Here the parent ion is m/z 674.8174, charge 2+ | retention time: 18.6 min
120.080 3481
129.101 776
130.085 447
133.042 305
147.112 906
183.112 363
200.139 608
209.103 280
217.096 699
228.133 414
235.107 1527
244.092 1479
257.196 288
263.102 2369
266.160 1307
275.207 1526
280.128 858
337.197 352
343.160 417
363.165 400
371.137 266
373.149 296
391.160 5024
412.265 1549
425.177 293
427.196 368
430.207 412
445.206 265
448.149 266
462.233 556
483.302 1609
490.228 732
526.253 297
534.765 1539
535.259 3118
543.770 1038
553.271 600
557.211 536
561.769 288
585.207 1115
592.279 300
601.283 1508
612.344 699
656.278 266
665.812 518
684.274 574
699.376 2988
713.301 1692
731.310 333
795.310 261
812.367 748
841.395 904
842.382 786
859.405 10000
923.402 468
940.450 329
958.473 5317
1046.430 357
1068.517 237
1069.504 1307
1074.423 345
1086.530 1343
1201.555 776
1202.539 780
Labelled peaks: y1 +K = 147.112; y2 +K = 275.207; y3 +H = 412.265; y4 +A = 483.302; y5 +E = 612.344; y6 +S = 699.376; y7 +C(+57.02) = 859.405; y7++ = 430.207; y8 +V = 958.473; y9 +Q = 1086.530; y9++ = 543.770; y10 +D = 1201.555; y10++ = 601.283; b2 +FD = 263.102; b3 +Q = 391.160; b4 +V = 490.228; b9 = 1074.423; y1-H2O = 129.101; y1-NH3 = 130.085; y2-H2O = 257.196; y7-H2O = 841.395; y7-NH3 = 842.382; y9-H2O = 1068.517; y9-NH3 = 1069.504; y9-H2O++ = 534.765; y9-NH3++ = 535.259; y10-H2O++ = 592.279; b3-H2O = 373.149; a2 = 235.107; a3 = 363.165; a4 = 462.233; a9 = 1046.430; prec-H2O++ = 665.812; internal QV-CO = 200.139; internal AH = 209.103; internal QV = 228.133; internal DQ = 244.092; internal HK = 266.160; internal AHK = 337.197; internal DQV = 343.160; internal SEAH = 425.177; internal C(+57.02)SEA = 448.149; Imm-F = 120.080; Imm-C(cam) = 133.042
Hits:
#1 FDQVC(+57.02)SEAHKK [high, 99%]
Modified residues: carbamidomethylation on C5 | Chemical formula: C57H89N17O19S | Mass error: -2.9 ppm | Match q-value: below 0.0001 | Species: Flavobacterium johnsoniae | Residues whose order the peaks leave open: none

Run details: Taxonomy: Flavobacterium johnsoniae UW101. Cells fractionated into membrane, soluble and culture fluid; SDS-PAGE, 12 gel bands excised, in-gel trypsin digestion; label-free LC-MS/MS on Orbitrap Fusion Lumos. Sample conditions: strain: UW101; extract: SDS-PAGE gel bands, trypsin digest. Digestion: trypsin. Spectrometer: Orbitrap Fusion Lumos.